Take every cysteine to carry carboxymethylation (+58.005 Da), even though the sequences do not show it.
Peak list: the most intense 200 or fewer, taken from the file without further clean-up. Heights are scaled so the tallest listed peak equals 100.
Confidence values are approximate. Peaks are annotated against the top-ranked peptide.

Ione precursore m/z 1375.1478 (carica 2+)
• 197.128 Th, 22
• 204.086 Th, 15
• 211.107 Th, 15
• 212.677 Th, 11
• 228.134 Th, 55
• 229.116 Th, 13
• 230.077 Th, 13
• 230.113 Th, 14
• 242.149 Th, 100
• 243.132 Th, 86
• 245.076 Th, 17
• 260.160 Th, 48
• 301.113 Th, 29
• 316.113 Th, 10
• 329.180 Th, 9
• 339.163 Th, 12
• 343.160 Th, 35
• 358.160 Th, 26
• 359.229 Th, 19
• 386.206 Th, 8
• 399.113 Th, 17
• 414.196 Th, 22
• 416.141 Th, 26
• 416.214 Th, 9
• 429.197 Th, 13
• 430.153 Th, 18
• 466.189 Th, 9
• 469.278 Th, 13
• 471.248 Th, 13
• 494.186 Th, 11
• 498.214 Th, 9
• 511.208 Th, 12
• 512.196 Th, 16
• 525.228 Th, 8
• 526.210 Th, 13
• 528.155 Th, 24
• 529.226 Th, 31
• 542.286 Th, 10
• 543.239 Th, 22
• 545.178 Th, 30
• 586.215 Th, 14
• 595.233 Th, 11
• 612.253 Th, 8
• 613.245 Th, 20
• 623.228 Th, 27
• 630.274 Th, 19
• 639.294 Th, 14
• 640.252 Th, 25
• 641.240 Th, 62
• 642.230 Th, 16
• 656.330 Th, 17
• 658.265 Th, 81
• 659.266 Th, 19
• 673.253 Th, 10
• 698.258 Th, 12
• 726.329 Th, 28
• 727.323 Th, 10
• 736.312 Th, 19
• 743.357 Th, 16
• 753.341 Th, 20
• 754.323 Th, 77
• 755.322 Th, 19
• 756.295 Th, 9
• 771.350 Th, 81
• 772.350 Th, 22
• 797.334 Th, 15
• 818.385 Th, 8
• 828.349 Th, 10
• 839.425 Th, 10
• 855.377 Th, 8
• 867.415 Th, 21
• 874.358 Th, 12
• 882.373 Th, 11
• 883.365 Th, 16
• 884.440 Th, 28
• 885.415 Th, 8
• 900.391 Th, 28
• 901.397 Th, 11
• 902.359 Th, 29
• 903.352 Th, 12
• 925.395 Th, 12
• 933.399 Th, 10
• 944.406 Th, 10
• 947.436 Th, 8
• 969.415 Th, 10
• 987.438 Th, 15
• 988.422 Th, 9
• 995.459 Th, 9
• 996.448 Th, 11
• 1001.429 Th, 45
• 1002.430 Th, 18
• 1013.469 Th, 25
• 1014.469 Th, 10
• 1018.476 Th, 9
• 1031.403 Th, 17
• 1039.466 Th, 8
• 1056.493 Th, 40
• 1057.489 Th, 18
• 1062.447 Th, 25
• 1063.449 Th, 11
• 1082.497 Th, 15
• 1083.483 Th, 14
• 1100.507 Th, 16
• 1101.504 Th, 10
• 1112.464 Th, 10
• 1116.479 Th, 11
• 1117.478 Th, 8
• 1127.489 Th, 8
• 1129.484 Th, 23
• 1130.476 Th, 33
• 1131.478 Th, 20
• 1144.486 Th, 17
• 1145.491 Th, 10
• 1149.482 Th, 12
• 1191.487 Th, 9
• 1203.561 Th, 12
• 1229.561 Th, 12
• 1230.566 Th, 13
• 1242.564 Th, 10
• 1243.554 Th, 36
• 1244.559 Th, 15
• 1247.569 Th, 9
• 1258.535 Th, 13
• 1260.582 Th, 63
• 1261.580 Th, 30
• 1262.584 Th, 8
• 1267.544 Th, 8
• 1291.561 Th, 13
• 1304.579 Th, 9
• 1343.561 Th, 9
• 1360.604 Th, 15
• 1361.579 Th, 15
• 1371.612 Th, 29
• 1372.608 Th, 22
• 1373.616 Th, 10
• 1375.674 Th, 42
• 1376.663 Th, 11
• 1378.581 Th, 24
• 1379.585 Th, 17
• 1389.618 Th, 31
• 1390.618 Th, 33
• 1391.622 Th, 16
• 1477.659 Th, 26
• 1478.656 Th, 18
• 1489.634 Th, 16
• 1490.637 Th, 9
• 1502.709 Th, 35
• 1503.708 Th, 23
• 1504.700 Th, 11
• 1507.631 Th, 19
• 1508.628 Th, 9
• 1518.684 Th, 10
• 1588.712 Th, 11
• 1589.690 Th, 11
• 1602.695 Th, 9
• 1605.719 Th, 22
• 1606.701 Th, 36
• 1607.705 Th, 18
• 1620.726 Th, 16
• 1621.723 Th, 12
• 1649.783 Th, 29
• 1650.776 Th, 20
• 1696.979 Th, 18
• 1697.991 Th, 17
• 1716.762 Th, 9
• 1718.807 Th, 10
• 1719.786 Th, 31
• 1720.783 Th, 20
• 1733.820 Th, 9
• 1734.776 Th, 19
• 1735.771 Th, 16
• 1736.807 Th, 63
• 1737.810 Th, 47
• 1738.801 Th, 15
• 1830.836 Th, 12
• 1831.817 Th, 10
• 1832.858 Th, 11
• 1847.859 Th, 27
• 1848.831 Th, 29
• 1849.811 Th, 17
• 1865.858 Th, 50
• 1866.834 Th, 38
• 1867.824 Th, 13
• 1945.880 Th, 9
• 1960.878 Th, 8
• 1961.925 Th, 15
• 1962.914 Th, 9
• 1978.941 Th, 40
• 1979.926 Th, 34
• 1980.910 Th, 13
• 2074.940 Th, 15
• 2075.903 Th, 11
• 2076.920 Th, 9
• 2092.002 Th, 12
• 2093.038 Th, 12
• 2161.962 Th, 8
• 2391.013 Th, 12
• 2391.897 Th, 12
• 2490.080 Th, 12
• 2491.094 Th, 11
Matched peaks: 260.160 y2+ +QL; 359.229 y3+ +V; 1056.493 y9+; 1203.561 y10+ +F; 1260.582 y11+ +G; 1389.618 y12+ +E; 1502.709 y13+ +L; 1649.783 y14+ +F; 1736.807 y15+ +S; 1865.858 y16+ +E; 1978.941 y17+ +L; 2092.002 y18+ +L; 229.116 b2+ +ID; 343.160 b3+ +N; 414.196 b4+ +A; 529.226 b5+ +D; 658.265 b6+ +E; 771.350 b7+ +L; 884.440 b8+ +L; 1013.469 b9+ +E; 1100.507 b10+ +S; 1247.569 b11+ +F; 1830.836 b16+; 1945.880 b17+ +D; 2074.940 b18+ +E; 2161.962 b19+ +S; 2391.013 b21+ +TQ; 2490.080 b22+ +V; 242.149 y2-H2O+; 243.132 y2-NH3+; 469.278 y4-H2O+; 1039.466 y9-NH3+; 1242.564 y11-H2O+; 1243.554 y11-NH3+; 1371.612 y12-H2O+; 743.357 y13-NH3++; 1718.807 y15-H2O+; 1719.786 y15-NH3+; 1847.859 y16-H2O+; 1848.831 y16-NH3+; 1961.925 y17-NH3+; 211.107 b2-H2O+; 511.208 b5-H2O+; 512.196 b5-NH3+; 640.252 b6-H2O+; 641.240 b6-NH3+; 753.341 b7-H2O+; 754.323 b7-NH3+; 867.415 b8-NH3+; 995.459 b9-H2O+; 996.448 b9-NH3+; 1082.497 b10-H2O+; 1083.483 b10-NH3+; 1229.561 b11-H2O+; 1230.566 b11-NH3+; 630.274 a6+; 228.134 QV internal; 230.077 DN internal; 230.113 TQ internal; 245.076 DE internal; 301.113 DNA internal; 316.113 ADE internal; 329.180 TQV internal; 358.160 DEL internal; 416.141 DNAD internal; 416.214 STQV internal; 429.197 ADEL internal; 430.153 NADE internal; 659.266 b6+ M+1; 755.322 b7-NH3+ M+1; 772.350 b7+ M+1; 1014.469 b9+ M+1; 1057.489 y9+ M+1; 1101.504 b10+ M+1; 1244.559 y11-NH3+ M+1; 1261.580 y11+ M+1; 1262.584 y11+ M+2; 1372.608 y12-H2O+ M+1; 1373.616 y12-H2O+ M+2; 1390.618 y12+ M+1; 1391.622 y12+ M+2; 1503.708 y13+ M+1; 1504.700 y13+ M+2; 1650.776 y14+ M+1; 1720.783 y15-NH3+ M+1; 1737.810 y15+ M+1; 1738.801 y15+ M+2; 1962.914 y17-NH3+ M+1; 2491.094 b22+ M+1
Likeliest peptide: IDNADELLESFLEGFHDESTQVQL
Estimated probability: 0.99
Other contenders: none in contention
Formula: C120H181N29O45
Error: +1.6 ppm
Cleavages seen: 20 of 23
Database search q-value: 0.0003
Specificity: one end was not made by the enzyme
Stretches of unproven order: I1-D2, T20-Q21, Q23-L24

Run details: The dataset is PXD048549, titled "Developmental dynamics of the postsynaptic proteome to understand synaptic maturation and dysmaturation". Organisms in this study: Callithrix jacchus and Mus musculus. Sample details: health: normal; time: adult; extract: postsynaptic density fraction. Proteolysis: trypsin. MS/MS on Q Exactive HF-X, fragmentation by HCD.